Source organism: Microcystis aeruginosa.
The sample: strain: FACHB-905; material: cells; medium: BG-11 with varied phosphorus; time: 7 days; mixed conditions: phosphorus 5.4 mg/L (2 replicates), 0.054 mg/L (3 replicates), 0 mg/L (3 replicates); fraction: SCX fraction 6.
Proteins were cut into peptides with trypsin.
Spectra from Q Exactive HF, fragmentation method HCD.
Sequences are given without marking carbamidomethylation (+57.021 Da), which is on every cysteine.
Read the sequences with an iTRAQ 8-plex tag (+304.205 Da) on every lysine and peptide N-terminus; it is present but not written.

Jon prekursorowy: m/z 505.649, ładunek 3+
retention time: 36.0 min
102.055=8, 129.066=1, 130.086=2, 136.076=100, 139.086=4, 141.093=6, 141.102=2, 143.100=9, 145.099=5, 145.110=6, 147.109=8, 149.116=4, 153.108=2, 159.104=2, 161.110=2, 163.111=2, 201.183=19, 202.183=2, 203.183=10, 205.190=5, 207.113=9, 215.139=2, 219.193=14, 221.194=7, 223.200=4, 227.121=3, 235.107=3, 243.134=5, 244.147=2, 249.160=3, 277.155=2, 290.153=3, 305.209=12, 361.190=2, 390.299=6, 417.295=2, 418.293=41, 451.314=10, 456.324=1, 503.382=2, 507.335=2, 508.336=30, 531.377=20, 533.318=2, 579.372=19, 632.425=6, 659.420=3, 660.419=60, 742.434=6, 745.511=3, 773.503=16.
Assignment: ILEIYAGK
Confidence in the match: 99%
Alternatives: none close
Molecular formula: C57[13C]14H119N15[15N]2O18 | Calculated mass: 1513.9329 Da | Matched intensity: 73% | Cleavages seen: 7 of 7 | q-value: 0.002 | Measured neutral mass: 1513.925 Da | Order not shown by the fragments: none
Peak labels:
ion	m/z
y1	451.314
y2	508.336
y3	579.372
y4	742.434
b1	418.293
b2	531.377
b3	660.419
b4	773.503
a1	390.299
a2	503.382
a3	632.425
a4	745.511
int. AG	129.066
int. YA-CO	207.113
int. LE-CO	215.139
int. YA	235.107
int. LE	243.134
int. IY-CO	249.160
int. IY	277.155
immonium E	102.055
immonium Y	136.076
tag ion	305.209